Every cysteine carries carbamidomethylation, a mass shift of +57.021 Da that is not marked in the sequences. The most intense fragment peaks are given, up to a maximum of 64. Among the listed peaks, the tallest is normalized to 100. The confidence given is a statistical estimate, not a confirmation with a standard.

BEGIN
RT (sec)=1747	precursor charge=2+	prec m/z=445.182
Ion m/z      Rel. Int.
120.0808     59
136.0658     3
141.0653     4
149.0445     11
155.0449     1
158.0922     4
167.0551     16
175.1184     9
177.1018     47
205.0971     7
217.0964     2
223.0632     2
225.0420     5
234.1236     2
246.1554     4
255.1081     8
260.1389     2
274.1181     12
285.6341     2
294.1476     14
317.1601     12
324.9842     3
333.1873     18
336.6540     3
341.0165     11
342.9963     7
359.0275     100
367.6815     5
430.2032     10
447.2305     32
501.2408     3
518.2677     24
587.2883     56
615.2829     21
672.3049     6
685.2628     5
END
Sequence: GFS[Phospho]ANSAR
Posterior probability: 99%
Could also be: none found
Chemical formula: C33H53N12O15P | Calculated monoisotopic mass: 888.3491 Da | Share of listed intensity explained: 58% | Backbone bonds with an ion: 6 of 7 | Observed mass: 888.349 Da | Residues the ladder does not order: G1-F2
Annotated peaks: F immonium at 120.08; y1-NH3 at 158.09; y1 at 175.12; a2 at 177.10; b2 at 205.10; y2 at 246.16; b3-H3PO4 at 274.12; y6-H3PO4^2+ at 294.15; y3 at 333.19; y7-H3PO4^2+ at 367.68; y4-NH3 at 430.20; y4 at 447.23; y5-NH3 at 501.24; y5 at 518.27; y6-H3PO4 at 587.29; y6 at 685.26

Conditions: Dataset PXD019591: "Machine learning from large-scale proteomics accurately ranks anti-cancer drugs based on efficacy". organism=Homo sapiens. The sample: material: cancer cell line. Peptides were produced with trypsin as the protease. Spectra were acquired on Q Exactive Plus.